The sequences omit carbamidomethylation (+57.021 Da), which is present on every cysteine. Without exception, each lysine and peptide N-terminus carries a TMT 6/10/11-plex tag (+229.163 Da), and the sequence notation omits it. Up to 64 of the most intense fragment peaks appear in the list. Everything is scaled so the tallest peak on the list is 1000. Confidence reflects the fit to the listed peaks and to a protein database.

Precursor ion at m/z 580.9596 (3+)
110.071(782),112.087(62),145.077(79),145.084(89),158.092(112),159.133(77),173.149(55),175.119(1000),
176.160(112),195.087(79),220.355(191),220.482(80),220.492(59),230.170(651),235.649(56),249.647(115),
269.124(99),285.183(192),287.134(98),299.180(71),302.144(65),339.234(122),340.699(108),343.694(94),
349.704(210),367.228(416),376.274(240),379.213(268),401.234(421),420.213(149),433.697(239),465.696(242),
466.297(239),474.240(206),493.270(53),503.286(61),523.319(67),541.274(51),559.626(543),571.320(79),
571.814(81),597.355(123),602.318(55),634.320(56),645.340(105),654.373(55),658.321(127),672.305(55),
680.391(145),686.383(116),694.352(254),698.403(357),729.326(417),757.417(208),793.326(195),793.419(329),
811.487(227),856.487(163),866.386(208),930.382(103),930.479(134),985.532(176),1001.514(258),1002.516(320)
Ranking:
- GNPVTIHGM(+15.99)DNGQR 99%
Chemical formula: C68[13C]4H118N23[15N]O24S | Intensity explained: 51% | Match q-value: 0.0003
Matched peaks:
y1+ +R	175.119
y4+ +NGQ	474.240
y7+ +GM(+15.99)D	793.326
y8+ +H	930.382
y8++	465.696
b2+ +GN	401.234
b4+ +PV	597.355
b5+ +T	698.403
b6+ +I	811.487
b8++ +HG	503.286
b10++ +M(+15.99)D	634.320
y1-NH3+	158.092
y6-CH4SO+	672.305
y7-CH4SO+	729.326
y8-CH4SO+	866.386
y8-CH4SO++	433.697
b5-H2O+	680.391
parent-CH4SO+++	559.626
imm(H)	110.071
imm(R-NH3)	112.087
tag ion	230.170

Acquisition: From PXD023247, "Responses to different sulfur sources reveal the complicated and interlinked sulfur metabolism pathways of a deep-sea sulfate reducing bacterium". The sample comes from Oceanidesulfovibrio marinus. Sample conditions: run type: fraction series; strain: CS1; material: cells. The sample was digested using trypsin. Recorded with HCD fragmentation (instrument: Q Exactive Plus).